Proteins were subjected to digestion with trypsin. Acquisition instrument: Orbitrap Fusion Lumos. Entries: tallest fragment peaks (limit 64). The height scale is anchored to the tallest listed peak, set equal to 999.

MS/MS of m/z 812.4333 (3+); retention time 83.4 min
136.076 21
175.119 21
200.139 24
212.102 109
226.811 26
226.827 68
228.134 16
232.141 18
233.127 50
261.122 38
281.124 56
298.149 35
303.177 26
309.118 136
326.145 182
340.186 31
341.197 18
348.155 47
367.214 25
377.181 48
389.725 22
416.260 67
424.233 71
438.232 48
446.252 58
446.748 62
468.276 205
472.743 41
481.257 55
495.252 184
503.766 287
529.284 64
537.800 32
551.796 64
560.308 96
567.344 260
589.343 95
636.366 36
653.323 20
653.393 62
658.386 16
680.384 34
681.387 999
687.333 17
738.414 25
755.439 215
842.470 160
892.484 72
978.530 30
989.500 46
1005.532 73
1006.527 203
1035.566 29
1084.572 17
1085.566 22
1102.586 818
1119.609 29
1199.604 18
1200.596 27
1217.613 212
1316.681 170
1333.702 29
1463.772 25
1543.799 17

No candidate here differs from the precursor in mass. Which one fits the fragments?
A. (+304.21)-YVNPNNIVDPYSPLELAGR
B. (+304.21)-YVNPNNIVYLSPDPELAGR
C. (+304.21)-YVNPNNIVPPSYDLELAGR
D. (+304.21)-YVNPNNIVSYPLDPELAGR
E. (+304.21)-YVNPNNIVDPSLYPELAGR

A. The b and y ion matches total 20 for A, 13 for B, 14 for C, 13 for D and 17 for E.

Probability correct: 99%
Identified fragments: b3 681.387, y10 1102.586, b2 567.344, y7 755.439, y11 1217.613, b1 468.276, b6 1006.527, internal NPN 326.145, y12 1316.681, y8 842.470, internal NP 212.102, y9 1005.532, b5 892.484, y4 416.260, y10^2 551.796, a3 653.393, internal PY-28 233.127, internal PYS 348.155, b6-17 989.500, internal PY 261.122, internal PLE 340.186, a6 978.530, b7 1119.609, b9 1333.702, y11-17 1200.596, y3 303.177, y7-17 738.414, internal NI-28 200.139, y10-17 1085.566, y1 175.119, imm Y 136.076, internal PNNIVD 653.323, y11-18 1199.604, y2 232.141, y10-18 1084.572, y14 1543.799, internal PYSPLE 687.333, internal NI 228.134, y6 658.386